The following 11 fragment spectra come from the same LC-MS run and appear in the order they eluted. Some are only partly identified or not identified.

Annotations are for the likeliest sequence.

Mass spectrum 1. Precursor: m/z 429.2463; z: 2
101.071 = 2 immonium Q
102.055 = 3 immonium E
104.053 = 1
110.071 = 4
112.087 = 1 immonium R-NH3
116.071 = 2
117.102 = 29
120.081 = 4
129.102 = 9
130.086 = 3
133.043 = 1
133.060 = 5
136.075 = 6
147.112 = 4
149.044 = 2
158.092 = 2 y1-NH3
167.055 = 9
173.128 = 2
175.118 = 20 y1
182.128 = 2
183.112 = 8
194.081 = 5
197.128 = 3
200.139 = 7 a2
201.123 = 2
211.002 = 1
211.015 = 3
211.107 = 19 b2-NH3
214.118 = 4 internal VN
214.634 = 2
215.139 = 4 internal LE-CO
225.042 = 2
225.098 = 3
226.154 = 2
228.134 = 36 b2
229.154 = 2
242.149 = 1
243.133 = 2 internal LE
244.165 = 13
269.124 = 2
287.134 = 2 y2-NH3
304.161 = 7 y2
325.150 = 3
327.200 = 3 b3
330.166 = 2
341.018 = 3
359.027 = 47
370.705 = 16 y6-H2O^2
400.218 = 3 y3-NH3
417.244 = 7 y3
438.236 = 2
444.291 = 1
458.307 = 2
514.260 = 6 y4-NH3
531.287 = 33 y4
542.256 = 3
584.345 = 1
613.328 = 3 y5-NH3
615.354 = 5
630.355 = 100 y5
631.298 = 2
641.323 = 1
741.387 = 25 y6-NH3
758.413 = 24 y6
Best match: VQVNLER, 99%
Precursor mass error: +1.6 ppm
Intensity explained: 62%

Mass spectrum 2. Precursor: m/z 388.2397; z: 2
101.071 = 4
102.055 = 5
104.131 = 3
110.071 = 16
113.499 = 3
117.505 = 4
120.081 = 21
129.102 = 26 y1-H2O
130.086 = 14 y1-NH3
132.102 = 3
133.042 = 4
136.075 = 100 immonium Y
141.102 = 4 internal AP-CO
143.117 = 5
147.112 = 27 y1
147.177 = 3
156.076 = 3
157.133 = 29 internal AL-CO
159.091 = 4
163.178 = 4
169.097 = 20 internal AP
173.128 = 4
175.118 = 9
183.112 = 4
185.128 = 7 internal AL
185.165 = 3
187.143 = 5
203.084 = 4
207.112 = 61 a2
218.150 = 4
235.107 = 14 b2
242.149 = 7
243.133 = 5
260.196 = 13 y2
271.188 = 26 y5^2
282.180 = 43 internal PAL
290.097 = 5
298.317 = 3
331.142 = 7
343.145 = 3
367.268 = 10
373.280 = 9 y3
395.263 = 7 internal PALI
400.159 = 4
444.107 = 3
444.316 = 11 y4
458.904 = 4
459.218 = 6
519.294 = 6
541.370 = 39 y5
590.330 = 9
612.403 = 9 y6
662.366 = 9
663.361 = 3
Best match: YAPALIK, 99%
Precursor mass error: +1.1 ppm
Intensity explained: 70%

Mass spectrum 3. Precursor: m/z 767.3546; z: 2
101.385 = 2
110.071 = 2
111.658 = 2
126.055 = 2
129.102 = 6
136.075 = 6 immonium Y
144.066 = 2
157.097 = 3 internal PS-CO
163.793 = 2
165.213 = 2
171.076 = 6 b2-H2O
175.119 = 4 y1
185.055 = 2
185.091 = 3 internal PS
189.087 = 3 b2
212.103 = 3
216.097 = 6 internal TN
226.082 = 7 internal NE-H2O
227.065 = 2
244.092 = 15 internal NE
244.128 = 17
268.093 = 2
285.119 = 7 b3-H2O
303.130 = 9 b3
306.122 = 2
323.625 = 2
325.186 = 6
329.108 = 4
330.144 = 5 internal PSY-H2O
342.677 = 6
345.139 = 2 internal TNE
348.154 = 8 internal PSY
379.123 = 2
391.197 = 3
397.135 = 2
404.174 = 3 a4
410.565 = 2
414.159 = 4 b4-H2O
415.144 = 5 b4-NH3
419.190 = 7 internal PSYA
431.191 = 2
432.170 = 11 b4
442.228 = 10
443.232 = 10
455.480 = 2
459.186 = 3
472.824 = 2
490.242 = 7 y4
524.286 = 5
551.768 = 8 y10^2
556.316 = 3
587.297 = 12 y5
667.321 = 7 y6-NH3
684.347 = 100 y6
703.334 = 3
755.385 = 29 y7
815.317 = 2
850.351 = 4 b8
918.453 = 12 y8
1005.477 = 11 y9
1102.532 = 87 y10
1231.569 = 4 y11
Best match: STNEPSYAPPPMSR, 99%
Precursor mass error: +1.1 ppm
Intensity explained: 77%

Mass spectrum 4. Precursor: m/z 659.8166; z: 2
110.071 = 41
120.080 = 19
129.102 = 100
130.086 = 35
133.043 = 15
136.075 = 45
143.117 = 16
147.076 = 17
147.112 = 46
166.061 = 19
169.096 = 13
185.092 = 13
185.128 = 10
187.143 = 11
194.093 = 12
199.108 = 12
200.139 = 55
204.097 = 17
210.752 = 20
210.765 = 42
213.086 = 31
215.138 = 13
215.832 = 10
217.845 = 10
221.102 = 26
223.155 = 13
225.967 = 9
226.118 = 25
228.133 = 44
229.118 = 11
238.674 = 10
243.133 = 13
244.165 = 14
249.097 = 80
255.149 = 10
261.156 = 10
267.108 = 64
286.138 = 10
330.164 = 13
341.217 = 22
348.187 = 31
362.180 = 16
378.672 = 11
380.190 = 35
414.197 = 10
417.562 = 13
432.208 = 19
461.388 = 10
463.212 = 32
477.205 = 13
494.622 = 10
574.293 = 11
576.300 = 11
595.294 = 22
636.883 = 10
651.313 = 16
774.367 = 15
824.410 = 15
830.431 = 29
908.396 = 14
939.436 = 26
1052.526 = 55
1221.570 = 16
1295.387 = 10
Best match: none found

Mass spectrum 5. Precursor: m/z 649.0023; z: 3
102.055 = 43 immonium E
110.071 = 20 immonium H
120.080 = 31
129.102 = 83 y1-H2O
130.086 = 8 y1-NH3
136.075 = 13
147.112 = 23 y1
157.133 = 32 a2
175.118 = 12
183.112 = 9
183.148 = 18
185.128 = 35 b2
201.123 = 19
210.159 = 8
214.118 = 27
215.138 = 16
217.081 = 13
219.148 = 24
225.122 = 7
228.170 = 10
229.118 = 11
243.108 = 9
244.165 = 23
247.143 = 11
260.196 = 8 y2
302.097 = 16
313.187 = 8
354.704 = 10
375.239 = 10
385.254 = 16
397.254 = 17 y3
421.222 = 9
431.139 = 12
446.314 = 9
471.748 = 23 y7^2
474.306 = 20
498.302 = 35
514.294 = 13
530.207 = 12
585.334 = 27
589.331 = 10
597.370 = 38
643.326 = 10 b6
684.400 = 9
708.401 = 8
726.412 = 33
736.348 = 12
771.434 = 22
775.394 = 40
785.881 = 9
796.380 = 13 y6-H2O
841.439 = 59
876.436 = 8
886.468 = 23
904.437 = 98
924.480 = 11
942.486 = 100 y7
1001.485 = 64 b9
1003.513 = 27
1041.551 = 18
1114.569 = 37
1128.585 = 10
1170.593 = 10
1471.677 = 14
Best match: LAIESEDSRKQC[Carbamidomethyl]EHLK at M+2, 55%

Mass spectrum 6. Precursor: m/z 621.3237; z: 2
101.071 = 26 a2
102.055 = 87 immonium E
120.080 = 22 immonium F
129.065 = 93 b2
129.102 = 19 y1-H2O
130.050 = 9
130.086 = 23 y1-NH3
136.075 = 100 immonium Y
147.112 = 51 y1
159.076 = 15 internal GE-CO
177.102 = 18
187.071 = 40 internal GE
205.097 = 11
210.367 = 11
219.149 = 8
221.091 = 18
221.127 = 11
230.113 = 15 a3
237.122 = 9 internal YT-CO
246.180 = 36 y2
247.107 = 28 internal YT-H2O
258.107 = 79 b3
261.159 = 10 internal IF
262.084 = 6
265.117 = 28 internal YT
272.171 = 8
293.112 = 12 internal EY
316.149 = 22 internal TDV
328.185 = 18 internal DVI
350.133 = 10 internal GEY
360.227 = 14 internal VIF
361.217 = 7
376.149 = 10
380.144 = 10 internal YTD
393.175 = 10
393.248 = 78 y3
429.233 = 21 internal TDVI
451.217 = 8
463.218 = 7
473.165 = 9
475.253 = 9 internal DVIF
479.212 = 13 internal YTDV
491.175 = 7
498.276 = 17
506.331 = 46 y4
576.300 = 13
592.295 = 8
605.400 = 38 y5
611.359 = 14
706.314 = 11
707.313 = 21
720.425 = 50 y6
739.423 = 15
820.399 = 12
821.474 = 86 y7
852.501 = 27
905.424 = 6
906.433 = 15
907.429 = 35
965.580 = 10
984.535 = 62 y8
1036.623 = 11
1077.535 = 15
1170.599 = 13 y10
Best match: AGEYTDVIFVK, 99%
Precursor mass error: -0.9 ppm
Intensity explained: 75%

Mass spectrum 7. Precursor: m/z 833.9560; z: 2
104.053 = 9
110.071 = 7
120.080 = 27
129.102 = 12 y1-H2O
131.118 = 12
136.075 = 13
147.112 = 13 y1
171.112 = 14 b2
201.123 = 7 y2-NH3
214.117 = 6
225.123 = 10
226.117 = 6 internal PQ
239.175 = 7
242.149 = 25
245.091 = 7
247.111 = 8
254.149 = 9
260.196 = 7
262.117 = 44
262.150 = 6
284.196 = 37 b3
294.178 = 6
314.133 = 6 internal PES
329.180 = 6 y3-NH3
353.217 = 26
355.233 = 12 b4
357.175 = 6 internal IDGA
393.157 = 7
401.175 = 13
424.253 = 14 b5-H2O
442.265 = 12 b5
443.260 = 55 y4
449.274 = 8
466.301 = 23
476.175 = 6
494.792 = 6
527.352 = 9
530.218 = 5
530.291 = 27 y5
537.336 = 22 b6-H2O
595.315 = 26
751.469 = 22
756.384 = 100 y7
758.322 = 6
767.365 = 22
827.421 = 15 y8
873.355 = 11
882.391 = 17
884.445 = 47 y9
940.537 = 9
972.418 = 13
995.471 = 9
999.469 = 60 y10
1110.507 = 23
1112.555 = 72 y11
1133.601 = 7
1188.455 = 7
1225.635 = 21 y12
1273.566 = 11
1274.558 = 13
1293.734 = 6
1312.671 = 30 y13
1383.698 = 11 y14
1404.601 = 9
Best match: GLLASIIDGAPESPQAK, 99%
Precursor mass error: +2.2 ppm
Intensity explained: 54%

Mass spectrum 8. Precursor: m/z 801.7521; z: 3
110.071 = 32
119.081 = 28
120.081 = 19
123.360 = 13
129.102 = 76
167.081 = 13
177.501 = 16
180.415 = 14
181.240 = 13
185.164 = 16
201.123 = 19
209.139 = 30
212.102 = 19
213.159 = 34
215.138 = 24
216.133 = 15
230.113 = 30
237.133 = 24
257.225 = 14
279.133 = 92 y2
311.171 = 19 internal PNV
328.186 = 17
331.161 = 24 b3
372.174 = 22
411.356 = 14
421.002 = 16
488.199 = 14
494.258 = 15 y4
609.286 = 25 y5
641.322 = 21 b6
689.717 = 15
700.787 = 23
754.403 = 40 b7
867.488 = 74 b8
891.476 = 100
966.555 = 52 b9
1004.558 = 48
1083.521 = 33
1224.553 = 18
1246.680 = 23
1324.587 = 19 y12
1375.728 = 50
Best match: SDKPNVLLVLTDGNTNIDSKPY, 90%
Precursor mass error: +0.6 ppm
Intensity explained: 31%

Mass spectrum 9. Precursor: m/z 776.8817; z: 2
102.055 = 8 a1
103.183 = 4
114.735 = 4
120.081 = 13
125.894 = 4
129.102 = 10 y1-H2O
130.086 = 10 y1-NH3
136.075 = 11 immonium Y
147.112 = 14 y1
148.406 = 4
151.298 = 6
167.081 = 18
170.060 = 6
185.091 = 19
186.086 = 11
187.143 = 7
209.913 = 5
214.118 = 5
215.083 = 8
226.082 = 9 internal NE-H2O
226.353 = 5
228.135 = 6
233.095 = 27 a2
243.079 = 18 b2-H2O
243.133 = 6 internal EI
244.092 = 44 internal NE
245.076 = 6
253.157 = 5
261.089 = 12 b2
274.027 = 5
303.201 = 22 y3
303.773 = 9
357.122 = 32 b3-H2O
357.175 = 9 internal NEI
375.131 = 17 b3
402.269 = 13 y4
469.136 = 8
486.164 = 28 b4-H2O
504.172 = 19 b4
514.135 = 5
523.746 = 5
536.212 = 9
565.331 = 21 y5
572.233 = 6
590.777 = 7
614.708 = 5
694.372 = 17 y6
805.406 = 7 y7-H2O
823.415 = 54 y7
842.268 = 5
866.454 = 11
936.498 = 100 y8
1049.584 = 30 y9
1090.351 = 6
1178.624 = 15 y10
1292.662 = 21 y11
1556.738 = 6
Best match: EMNEIIEEYVGVK, 75%

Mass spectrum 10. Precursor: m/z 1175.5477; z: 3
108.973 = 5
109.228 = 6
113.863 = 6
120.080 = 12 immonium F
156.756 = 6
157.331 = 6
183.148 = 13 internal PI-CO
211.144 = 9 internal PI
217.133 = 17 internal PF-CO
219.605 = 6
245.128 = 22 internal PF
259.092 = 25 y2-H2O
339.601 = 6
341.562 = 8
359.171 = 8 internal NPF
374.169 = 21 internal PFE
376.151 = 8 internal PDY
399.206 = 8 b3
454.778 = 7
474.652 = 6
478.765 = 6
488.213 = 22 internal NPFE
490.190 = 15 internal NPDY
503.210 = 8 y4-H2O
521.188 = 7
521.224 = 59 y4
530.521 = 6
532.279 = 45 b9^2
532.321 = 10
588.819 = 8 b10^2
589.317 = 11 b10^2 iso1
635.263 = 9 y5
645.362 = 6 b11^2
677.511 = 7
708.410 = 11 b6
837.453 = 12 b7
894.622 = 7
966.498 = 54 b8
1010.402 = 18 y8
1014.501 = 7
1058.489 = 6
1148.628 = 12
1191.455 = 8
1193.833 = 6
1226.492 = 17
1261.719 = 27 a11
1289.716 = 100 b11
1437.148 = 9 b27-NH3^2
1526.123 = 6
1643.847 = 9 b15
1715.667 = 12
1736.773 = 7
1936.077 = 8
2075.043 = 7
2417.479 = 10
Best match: NQRPVIEEPIIPEGAQNTGENGGNPDYNPFEE, 90%
Precursor mass error: +2.4 ppm
Intensity explained: 73%

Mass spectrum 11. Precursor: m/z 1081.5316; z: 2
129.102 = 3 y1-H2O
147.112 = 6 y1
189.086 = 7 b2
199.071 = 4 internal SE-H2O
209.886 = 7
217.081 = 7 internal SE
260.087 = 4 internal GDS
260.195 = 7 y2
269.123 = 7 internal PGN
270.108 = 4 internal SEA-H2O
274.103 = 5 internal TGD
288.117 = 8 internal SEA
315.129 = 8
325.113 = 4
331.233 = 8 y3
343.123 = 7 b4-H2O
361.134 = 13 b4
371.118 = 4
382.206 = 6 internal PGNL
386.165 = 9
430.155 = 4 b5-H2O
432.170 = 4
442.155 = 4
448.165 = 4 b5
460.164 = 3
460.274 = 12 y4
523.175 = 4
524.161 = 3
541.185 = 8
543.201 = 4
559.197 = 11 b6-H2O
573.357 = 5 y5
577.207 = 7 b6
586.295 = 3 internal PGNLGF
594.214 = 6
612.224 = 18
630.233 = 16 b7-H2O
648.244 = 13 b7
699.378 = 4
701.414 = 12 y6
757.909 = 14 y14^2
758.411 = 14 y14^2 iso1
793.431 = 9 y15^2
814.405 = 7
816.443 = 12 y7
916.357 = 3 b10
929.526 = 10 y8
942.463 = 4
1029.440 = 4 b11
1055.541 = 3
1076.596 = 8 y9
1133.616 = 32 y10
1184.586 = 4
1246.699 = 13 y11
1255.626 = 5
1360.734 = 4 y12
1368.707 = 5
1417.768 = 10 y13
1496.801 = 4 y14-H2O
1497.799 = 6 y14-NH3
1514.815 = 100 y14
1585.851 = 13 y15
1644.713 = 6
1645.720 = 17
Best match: STGDSEAPGNLGFLDQIEALK, 99%
Precursor mass error: -2.4 ppm
Intensity explained: 75%

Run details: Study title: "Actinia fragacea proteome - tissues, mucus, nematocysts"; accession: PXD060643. Sample organism: Actinia fragacea. Conditions of this sample: extract: SDT buffer protein extract, trypsin digest. Cleavage enzyme: trypsin. Mass spectrometer used: Q Exactive HF.